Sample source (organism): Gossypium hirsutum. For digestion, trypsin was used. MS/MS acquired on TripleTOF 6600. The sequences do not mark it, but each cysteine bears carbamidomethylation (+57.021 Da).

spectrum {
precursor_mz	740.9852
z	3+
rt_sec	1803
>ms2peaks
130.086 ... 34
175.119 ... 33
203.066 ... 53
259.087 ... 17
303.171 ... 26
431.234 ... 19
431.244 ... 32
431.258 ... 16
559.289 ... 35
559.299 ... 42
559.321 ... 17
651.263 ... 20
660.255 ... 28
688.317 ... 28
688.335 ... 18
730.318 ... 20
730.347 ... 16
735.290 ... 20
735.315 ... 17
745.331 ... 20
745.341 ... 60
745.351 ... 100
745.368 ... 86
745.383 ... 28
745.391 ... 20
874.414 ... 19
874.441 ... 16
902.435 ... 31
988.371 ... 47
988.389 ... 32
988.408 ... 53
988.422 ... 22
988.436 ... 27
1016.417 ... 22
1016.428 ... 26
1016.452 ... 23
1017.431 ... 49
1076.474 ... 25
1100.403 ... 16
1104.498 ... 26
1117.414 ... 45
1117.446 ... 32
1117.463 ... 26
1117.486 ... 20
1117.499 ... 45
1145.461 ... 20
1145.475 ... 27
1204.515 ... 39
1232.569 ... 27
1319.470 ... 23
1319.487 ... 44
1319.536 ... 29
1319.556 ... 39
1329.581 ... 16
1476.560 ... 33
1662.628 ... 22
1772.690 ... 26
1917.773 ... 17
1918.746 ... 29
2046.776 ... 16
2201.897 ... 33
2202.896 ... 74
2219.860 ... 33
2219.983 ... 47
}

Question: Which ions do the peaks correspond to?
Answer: 175.119 y1, 431.234 y3, 559.299 y4, 688.335 y5, 735.315 p-NH3 3+, 745.351 y6, 874.414 y7, 988.436 a7, 1016.428 b7, 1076.474 y9, 1145.475 b8, 1476.560 b11, 1662.628 b13, 1772.690 b14-H2O, 1918.746 b15, 2046.776 b16

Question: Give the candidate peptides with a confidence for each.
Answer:
1) [+28.0313]-WREEEEEESDEGEQQQR (90%)

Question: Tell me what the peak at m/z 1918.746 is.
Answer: The peak at m/z 1918.746 is assigned to b15, which represents the first 15 residues (WREEEEEESDEGEQQ), charge 1+.